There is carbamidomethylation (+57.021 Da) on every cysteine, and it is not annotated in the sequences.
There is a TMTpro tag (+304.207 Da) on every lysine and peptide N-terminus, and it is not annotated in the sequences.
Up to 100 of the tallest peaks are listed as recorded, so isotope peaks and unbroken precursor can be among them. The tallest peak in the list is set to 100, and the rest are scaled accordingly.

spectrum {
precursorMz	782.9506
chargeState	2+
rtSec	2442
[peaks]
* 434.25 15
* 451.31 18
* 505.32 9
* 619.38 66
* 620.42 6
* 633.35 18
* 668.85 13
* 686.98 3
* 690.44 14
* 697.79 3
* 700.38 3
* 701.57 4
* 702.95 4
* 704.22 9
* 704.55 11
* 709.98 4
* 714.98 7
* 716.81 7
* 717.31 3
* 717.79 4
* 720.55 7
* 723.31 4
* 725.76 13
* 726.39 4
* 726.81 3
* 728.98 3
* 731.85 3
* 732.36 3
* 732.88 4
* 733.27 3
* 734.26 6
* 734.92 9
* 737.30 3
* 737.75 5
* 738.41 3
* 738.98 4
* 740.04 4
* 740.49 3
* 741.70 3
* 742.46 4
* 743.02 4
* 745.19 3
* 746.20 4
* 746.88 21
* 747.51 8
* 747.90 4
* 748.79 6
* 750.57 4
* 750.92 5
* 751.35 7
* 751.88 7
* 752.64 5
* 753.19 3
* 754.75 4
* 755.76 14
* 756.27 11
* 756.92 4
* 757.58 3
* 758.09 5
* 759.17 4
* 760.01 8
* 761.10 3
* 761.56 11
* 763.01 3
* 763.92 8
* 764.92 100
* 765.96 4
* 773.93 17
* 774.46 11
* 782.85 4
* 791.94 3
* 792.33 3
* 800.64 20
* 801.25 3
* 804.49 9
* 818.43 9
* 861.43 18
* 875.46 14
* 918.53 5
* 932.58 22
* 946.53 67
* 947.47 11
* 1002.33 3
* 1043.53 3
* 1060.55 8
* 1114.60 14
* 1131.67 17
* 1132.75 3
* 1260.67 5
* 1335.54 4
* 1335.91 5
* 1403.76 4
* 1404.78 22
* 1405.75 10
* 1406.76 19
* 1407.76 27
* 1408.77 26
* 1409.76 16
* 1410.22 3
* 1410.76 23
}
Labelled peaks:
451.31 → y1 +K
619.38 → y3 +PA
690.44 → y4 +A
747.51 → y5 +G
804.49 → y6 +G
861.43 → y7 +G
932.58 → y8 +A
1060.55 → y9 +Q
1131.67 → y10 +A
434.25 → b1 +E
505.32 → b2 +A
633.35 → b3 +Q
818.43 → b6 +AGG
875.46 → b7 +G
946.53 → b8 +A
1114.60 → b10 +PA
918.53 → a8
773.93 → parent-H2O++
620.42 → y3 iso1
947.47 → b8 iso1
1132.75 → y10 iso1
Putative IDs: {"EAQAGGGAPAK": "99%"}
Monoisotopic mass: 1563.8866 Da; Matched intensity: 37%; Cleavages seen: 9 of 10; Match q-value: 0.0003; Protein match: Transcription termination factor Rho (rho, A0A291QGB5); Position in protein: 73-83; Order not fixed by the main ion series: P9-A10

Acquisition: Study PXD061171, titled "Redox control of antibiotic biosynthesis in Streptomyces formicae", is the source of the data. This sample is of Streptomyces formicae origin. enzyme=trypsin. These are CID spectra acquired on Orbitrap Eclipse. Fragment m/z values are accurate only to about 0.5.